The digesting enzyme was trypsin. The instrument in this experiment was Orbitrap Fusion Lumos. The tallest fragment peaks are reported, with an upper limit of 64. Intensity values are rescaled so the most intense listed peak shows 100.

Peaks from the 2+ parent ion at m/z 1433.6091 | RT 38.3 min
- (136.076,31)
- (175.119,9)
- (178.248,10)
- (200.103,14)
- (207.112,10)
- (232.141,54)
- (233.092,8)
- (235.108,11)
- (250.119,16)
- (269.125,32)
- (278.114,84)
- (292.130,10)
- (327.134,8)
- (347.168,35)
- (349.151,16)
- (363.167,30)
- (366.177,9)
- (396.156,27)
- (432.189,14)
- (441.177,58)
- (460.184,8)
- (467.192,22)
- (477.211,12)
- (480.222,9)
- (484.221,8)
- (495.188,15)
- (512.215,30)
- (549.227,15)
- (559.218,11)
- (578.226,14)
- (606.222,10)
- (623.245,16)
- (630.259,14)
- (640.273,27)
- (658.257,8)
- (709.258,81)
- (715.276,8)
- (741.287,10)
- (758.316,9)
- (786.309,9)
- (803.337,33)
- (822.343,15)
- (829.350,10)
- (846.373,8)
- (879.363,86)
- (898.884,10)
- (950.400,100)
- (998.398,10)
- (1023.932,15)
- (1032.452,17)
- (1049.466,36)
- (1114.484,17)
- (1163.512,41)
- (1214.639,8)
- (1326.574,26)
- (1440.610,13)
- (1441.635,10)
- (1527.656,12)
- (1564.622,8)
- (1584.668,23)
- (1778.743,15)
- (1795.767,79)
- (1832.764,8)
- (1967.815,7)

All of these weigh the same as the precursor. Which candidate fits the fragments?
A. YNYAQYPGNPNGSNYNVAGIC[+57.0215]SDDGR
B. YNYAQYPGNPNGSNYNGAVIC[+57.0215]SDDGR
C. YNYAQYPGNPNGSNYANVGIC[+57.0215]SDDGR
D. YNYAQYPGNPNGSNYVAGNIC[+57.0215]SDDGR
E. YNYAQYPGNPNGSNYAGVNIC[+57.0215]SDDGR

The answer is A. Per candidate, the matched b and y ions number 21 for A, 19 for B, 19 for C, 18 for D and 18 for E.

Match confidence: 99%
Ion assignments: [(175.119, "y1"), (232.141, "y2"), (347.168, "y3"), (549.227, "y5"), (709.258, "y6"), (822.343, "y7"), (879.363, "y8"), (950.400, "y9"), (1049.466, "y10"), (1163.512, "y11"), (1326.574, "y12"), (1440.610, "y13"), (1527.656, "y14"), (1584.668, "y15"), (1795.767, "y17"), (1032.452, "y20^2"), (278.114, "b2"), (441.177, "b3"), (512.215, "b4"), (640.273, "b5"), (803.337, "b6"), (1778.743, "y17-NH3"), (1023.932, "y20-NH3^2"), (495.188, "b4-NH3"), (623.245, "b5-NH3"), (786.309, "b6-NH3"), (250.119, "a2"), (484.221, "a4"), (200.103, "internal AQ"), (207.112, "internal YA-CO"), (235.108, "internal YA"), (269.125, "internal PGN"), (292.130, "internal QY"), (349.151, "internal NYA"), (363.167, "internal YAQ"), (366.177, "internal PGNP"), (432.189, "internal YPGN"), (477.211, "internal NYAQ"), (480.222, "internal PGNPN"), (136.076, "imm Y")]